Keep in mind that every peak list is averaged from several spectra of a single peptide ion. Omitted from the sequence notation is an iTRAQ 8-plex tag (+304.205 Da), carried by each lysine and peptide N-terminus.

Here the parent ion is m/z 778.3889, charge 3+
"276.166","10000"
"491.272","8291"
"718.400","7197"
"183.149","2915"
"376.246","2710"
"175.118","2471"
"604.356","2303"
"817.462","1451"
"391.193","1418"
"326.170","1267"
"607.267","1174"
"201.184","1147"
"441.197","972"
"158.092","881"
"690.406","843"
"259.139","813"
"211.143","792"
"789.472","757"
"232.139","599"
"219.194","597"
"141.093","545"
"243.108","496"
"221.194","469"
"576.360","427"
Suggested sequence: ADLNVPLDDNQNITDDTR (confidence 0.99)
Elemental formula: C89[13C]7H157N28[15N]O38; Protein match: Phosphoglycerate kinase 2, chloroplastic (At1g56190, P50318); Order not fixed by the main ion series: P6-I13, T14-D15
Fragment matches:
m/z 175.12: y1
m/z 276.17: y2
m/z 391.19: y3
m/z 607.27: y5
m/z 376.25: b1
m/z 491.27: b2
m/z 604.36: b3
m/z 718.40: b4
m/z 817.46: b5
m/z 158.09: y1-17
m/z 259.14: y2-17
m/z 576.36: a3
m/z 690.41: a4
m/z 789.47: a5
m/z 183.15: PL-28 internal
m/z 211.14: PL internal
m/z 243.11: NQ internal
m/z 326.17: PLD internal
m/z 441.20: PLDD internal

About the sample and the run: organism=Arabidopsis thaliana. Dissociation method: HCD.